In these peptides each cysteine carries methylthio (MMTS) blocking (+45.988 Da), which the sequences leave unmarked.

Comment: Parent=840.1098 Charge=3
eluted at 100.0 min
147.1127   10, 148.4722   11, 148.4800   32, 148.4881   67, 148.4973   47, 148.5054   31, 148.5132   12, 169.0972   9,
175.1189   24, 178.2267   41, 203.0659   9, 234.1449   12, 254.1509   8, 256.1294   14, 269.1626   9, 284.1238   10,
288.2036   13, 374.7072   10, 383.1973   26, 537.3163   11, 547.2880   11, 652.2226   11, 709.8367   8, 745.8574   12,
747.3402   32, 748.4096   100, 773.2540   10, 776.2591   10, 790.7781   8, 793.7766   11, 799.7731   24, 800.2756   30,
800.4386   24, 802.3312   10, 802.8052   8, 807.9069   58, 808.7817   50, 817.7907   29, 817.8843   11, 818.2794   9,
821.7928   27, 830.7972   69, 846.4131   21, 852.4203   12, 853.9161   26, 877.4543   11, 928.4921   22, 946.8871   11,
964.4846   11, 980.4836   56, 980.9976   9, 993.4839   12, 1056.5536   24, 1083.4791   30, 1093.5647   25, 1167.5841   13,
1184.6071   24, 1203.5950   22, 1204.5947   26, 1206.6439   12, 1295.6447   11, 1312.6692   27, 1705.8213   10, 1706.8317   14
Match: HIEVSQASQLLQQQQQQQQLR
P(correct): 0.99
Other possibilities: n/a
Mods: none
Elemental formula: C105H176N36O36
Error: +1.1 ppm
Bond coverage: 11 of 20
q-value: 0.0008
From protein: Nuclear receptor corepressor 1 (Ncor1, Q5RIM6)
Residues: 47-67
Taxon: Mus musculus
Measured neutral mass: 2517.308 Da
Cleavage: one end was not made by the enzyme
Residues the ladder does not order: H1-A7
Labelled peaks: 175.1189 y1 | 288.2036 y2 | 383.1973 b7++ | 547.2880 b10++ | 800.4386 y6 | 852.4203 b8 | 877.4543 y14++ | 928.4921 y7 | 980.4836 b9 | 1056.5536 y8 | 1093.5647 b10 | 1167.5841 y9-NH3 | 1184.6071 y9 | 1206.6439 b11 | 1295.6447 y10-NH3 | 1312.6692 y10

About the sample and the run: organism=Mus musculus. Experimental condition: strain: TSGFP trophoblast stem cell line; material: trophoblast stem cells; genotype: Tbl1x-3xFlag overexpression; treatment: PD0325901; dose: 3 µM; extract: anti-FLAG co-immunoprecipitation of nuclear extract, on-bead digest; method: Orbitrap Fusion Lumos. The protein sample was treated with trypsin for digestion. These are HCD spectra.